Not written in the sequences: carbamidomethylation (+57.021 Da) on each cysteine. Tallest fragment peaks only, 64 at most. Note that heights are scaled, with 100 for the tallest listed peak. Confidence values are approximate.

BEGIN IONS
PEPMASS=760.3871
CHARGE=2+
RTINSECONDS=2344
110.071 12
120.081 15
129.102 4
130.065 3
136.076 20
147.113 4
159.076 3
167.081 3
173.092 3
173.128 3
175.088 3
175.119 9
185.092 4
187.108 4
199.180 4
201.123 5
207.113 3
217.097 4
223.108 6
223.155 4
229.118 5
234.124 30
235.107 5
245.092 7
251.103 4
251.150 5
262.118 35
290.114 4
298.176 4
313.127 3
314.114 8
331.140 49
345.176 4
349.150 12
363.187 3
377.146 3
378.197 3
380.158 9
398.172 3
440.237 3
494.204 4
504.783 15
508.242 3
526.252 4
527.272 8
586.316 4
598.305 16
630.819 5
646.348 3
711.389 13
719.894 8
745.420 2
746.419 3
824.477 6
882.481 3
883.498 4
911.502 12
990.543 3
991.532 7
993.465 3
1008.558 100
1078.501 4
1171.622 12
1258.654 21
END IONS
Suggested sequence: NFSYPSLLASHQR
Confidence: 0.99
Next best: none found
Bond coverage: 10 of 12 | Precursor neutral mass: 1518.760 Da | Stretches of unproven order: N1-F2, H11-Q12
Peak labels: 110.071 [immonium H]; 120.081 [immonium F]; 136.076 [immonium Y]; 159.076 [int(AS)]; 167.081 [int(PS-H2O)]; 173.128 [int(SL-CO)]; 175.119 [y1]; 185.092 [int(PS)]; 201.123 [int(SL)]; 207.113 [int(FS-CO)]; 217.097 [int(FS-H2O)]; 223.108 [int(SY-CO)]; 234.124 [a2]; 235.107 [int(FS)]; 245.092 [b2-NH3]; 251.103 [int(SY)]; 262.118 [b2]; 298.176 [int(PSL)]; 331.140 [b3-H2O]; 349.150 [b3]; 380.158 [int(FSY-H2O)]; 398.172 [int(FSY)]; 440.237 [y3]; 494.204 [b4-H2O]; 504.783 [y9++]; 527.272 [y4]; 586.316 [y10++]; 598.305 [y5]; 711.389 [y6]; 824.477 [y7]; 911.502 [y8]; 990.543 [y9-H2O]; 991.532 [y9-NH3]; 1008.558 [y9]; 1171.622 [y10]; 1258.654 [y11]

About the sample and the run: Sample details: run type: standard. Fragmentation used: HCD. Material: synthetic peptides.